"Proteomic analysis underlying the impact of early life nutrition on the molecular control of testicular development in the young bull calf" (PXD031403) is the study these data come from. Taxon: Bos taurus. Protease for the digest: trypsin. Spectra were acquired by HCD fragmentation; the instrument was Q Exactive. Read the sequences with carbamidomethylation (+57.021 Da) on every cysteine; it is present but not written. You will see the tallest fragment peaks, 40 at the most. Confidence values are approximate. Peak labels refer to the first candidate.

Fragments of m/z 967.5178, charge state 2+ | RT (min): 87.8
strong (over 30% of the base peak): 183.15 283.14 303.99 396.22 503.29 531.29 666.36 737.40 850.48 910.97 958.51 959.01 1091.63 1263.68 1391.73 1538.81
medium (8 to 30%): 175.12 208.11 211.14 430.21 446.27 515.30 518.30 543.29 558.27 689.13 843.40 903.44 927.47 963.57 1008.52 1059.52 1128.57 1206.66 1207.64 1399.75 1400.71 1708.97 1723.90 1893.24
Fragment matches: y1 +R 175.12; y4 +GTL 446.27; y5 +G 503.29; y6 +Y 666.36; y7 +A 737.40; y8 +L 850.48; y9 +L 963.57; y10 +Q 1091.63; y11 +D 1206.66; y12 +G 1263.68; y13 +Q 1391.73; y14 +F 1538.81; y16 +GQ 1723.90; y17++ +P 910.97; b2 +LP 211.14; b4 +GQ 396.22; b5 +F 543.29; b8 +QGD 843.40; a2 183.15; a5 515.30; parent-H2O++ 958.51; parent-NH3++ 959.01; int(PGQ) 283.14; int(PGQF) 430.21; int(PGQFQ) 558.27
Sequences that fit:
1) LPGQFQGDQLLAYGGTLR 90%
PTMs: none; Error: +7.9 ppm; Explained intensity: 76%; Bonds covered: 14 of 17; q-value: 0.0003; Protein's organism: Bos taurus; Measured neutral mass: 1933.021 Da; Order not shown by the fragments: G3-Q4, G15-L17